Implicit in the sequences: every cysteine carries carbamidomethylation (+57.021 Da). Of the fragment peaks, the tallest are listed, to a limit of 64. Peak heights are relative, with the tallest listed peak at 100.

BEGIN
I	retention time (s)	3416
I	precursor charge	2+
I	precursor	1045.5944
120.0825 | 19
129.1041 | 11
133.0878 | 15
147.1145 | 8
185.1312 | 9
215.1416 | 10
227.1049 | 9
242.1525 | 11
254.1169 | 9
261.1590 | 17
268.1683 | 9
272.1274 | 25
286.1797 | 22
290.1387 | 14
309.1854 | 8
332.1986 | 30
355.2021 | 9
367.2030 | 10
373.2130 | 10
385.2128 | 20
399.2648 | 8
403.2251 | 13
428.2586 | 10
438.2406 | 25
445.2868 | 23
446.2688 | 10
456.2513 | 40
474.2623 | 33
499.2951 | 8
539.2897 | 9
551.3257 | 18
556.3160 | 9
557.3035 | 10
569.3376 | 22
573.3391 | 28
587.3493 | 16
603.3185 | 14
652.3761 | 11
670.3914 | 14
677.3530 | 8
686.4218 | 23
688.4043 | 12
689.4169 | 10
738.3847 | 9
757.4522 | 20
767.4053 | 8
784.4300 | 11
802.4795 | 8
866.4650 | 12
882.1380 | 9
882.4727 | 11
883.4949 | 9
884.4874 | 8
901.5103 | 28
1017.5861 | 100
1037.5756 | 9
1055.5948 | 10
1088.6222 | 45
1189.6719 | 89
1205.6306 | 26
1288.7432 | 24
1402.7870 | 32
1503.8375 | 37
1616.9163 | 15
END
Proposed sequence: TSTLALTNVTAPYALQIANK 0.99
Molecular formula: C93H156N24O30; Theoretical neutral mass: 2089.1419 Da; Backbone bonds with an ion: 15 of 19; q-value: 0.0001; Measured neutral mass: 2089.174 Da
Peak identities:
- y1-H2O, 129.1041
- y1, 147.1145
- internal LA, 185.1312
- internal TL, 215.1416
- internal LQ, 242.1525
- y2, 261.1590
- internal TLA-H2O, 268.1683
- b3-H2O, 272.1274
- internal TLA, 286.1797
- b3, 290.1387
- y3, 332.1986
- internal STLA, 373.2130
- b4-H2O, 385.2128
- internal TLAL, 399.2648
- b4, 403.2251
- y4-NH3, 428.2586
- y4, 445.2868
- a5, 446.2688
- b5-H2O, 456.2513
- b5, 474.2623
- y5-NH3, 556.3160
- b6-H2O, 569.3376
- y5, 573.3391
- b6, 587.3493
- b7-H2O, 670.3914
- y6, 686.4218
- b8-H2O, 784.4300
- b9-H2O, 883.4949
- b9-NH3, 884.4874
- b9, 901.5103
- y9, 1017.5861
- b11-H2O, 1055.5948
- y10, 1088.6222
- y11, 1189.6719
- y12, 1288.7432
- y13, 1402.7870
- y14, 1503.8375
- y15, 1616.9163

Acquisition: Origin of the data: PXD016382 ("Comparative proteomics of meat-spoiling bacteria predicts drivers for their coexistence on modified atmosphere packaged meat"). Sample conditions: material: bacterial cells; medium: meat simulation medium; time: exponential growth phase. The proteins were cleaved with trypsin. Fragmentation was carried out by HCD, with Q Exactive HF-X as the instrument.